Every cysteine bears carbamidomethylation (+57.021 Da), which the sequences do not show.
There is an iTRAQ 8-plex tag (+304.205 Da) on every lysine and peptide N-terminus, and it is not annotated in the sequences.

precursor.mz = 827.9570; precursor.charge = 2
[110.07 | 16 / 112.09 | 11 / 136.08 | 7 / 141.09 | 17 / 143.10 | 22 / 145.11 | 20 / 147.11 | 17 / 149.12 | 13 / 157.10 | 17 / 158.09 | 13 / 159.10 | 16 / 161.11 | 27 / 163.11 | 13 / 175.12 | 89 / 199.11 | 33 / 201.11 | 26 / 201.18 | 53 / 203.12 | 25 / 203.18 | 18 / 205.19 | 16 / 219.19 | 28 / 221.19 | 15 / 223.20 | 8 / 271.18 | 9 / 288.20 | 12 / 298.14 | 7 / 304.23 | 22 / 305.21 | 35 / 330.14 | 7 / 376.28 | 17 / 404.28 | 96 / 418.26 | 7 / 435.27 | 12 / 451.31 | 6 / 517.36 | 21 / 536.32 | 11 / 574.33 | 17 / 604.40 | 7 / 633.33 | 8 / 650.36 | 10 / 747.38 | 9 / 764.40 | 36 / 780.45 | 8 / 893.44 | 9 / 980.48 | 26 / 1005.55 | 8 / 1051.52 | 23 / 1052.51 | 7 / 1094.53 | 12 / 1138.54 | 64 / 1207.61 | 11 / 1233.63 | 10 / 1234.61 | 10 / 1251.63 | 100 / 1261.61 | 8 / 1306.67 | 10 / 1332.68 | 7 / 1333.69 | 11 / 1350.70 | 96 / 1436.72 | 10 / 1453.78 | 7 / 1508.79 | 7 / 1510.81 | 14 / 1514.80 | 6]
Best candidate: VLSASENNTFLR
Chance of being right: 0.99
Runners-up: none
PTMs: only the fixed ones
Molecular formula: C65[13C]7H119N20[15N]O23
Mass error: +0.1 ppm
Protein match: MHD domain-containing protein (PHATRDRAFT_43047, B7FQF9)
Protein positions: 244-255
Neutral mass: 1653.899 Da
Ions assigned:
m/z 112.09: imm(R-NH3)
m/z 158.09: y1-NH3
m/z 175.12: y1
m/z 271.18: y2-NH3
m/z 288.20: y2
m/z 305.21: cleaved tag
m/z 330.14: internal NNT
m/z 376.28: a1
m/z 404.28: b1
m/z 435.27: y3
m/z 517.36: b2
m/z 536.32: y4
m/z 604.40: b3
m/z 633.33: y5-NH3
m/z 650.36: y5
m/z 747.38: y6-NH3
m/z 764.40: y6
m/z 893.44: y7
m/z 980.48: y8
m/z 1005.55: b7
m/z 1051.52: y9
m/z 1138.54: y10
m/z 1233.63: y11-H2O
m/z 1234.61: y11-NH3
m/z 1251.63: y11

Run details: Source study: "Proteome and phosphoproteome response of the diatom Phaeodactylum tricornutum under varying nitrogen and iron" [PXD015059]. The material is from Phaeodactylum tricornutum. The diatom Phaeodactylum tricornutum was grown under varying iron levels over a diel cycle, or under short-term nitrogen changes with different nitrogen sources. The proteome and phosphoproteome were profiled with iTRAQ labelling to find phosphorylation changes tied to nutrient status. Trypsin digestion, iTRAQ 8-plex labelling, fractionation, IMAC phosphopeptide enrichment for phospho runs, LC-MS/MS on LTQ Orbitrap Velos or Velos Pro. Conditions of this sample: material: cells. The digest was prepared with trypsin. Measurements were performed with LTQ Orbitrap Velos as the instrument.